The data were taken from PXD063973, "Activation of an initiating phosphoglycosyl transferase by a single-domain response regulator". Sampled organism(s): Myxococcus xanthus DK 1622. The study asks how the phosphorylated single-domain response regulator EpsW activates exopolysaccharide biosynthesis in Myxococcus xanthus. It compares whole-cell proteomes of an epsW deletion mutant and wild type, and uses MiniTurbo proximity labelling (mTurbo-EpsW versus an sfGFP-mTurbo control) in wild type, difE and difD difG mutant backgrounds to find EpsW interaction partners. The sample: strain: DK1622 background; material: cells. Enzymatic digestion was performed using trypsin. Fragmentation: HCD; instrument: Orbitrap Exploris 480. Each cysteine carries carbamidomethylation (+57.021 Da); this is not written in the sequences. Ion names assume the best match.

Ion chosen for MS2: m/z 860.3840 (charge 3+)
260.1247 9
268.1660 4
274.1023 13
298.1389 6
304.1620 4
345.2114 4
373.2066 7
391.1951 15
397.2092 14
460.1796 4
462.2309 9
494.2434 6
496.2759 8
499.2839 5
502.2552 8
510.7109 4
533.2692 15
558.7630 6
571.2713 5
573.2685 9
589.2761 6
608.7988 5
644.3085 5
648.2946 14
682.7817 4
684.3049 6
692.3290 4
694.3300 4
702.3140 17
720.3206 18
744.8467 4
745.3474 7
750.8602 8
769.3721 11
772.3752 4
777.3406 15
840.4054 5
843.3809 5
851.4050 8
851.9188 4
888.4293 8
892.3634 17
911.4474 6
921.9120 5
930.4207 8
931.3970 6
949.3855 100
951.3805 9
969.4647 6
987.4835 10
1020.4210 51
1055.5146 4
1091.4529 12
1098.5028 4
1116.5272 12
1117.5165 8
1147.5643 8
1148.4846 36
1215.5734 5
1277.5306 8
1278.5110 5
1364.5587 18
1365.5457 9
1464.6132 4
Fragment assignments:
| m/z | ion |
|---|---|
| 304.1620 | y2 +ER |
| 391.1951 | y3 +S |
| 462.2309 | y4 +A |
| 533.2692 | y5 +A |
| 648.2946 | y6 +D |
| 777.3406 | y7 +E |
| 892.3634 | y8 +D |
| 949.3855 | y9 +G |
| 1020.4210 | y10 +A |
| 510.7109 | y10(2+) |
| 1091.4529 | y11 +A |
| 1148.4846 | y12 +G |
| 1277.5306 | y13 +E |
| 1364.5587 | y14 +S |
| 682.7817 | y14(2+) |
| 930.4207 | y19(2+) |
| 260.1247 | b3 +TSA |
| 373.2066 | b4 +L |
| 502.2552 | b5 +E |
| 589.2761 | b6 +S |
| 720.3206 | b7 +M |
| 987.4835 | b10 +PAV |
| 1116.5272 | b11 +E |
| 921.9120 | y19-17(2+) |
| 571.2713 | b6-18 |
| 702.3140 | b7-18 |
| 969.4647 | b10-18 |
| 1098.5028 | b11-18 |
| 345.2114 | a4 |
| 692.3290 | a7 |
| 268.1660 | internal PAV |
| 274.1023 | internal SEG |
| 397.2092 | internal PAVE |
| 496.2759 | internal PAVEV |
Best match: TSALESMPAVEVSEGAAGDEDAASER
Confidence: 99%
Other candidates: none in contention
PTMs: none
Mass error: -1.5 ppm
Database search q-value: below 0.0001
Source protein: Serine/threonine protein kinase (MXAN_6570, Q1CY31)
Taxon: Myxococcus xanthus
Precursor neutral mass: 2578.130 Da
Stretches of unproven order: T1-A3, P8-V10, E25-R26